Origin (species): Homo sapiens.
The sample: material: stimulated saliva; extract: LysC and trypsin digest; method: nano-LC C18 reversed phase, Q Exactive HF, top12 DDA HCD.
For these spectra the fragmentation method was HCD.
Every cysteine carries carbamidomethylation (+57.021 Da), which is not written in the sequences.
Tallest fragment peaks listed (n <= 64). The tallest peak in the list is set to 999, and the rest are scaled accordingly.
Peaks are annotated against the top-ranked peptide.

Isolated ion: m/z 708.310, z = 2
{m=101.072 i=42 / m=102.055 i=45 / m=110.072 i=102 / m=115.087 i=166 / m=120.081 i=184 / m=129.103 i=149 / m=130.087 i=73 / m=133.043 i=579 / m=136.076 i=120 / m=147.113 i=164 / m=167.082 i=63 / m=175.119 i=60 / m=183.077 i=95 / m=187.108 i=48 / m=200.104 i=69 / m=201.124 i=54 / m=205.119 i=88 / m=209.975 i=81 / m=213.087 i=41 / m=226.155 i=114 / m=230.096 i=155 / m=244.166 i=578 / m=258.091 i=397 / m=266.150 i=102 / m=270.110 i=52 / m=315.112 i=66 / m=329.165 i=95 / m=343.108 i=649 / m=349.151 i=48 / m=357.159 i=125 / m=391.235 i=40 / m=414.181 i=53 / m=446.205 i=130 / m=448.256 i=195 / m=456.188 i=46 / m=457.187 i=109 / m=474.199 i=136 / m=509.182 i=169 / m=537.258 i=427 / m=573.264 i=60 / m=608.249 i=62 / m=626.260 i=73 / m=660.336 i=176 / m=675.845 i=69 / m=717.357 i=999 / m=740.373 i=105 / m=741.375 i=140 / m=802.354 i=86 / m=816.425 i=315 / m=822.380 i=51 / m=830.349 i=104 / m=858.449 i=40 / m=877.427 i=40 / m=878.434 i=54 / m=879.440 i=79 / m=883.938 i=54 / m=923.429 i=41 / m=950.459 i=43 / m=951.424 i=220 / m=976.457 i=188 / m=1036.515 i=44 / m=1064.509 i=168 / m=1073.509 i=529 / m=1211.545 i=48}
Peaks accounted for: y1 at 147.11, y2 at 244.17, y3 at 391.24, y4 at 448.26, y6 at 660.34, y7 at 717.36, y8 at 816.43, y9 at 976.46, y10 at 1073.51, y10^2 at 537.26, b2 at 183.08, b3 at 343.11, y1-H2O at 129.10, y1-NH3 at 130.09, y2-H2O at 226.16, a3 at 315.11, internal PD at 213.09, internal CP-CO at 230.10, internal CP at 258.09, internal GPD at 270.11, internal PCV at 357.16, internal PCVG at 414.18, internal PCVGPD at 626.26, Imm-Q at 101.07, Imm-F at 120.08, Imm-C(cam) at 133.04
First choice: (-17.03)-QACPCVGPDGFPK (high)
Bond coverage: 10 of 12 | Source protein: Mucin-5B (MUC5B, Q9HC84) | Measured neutral mass: 1414.605 Da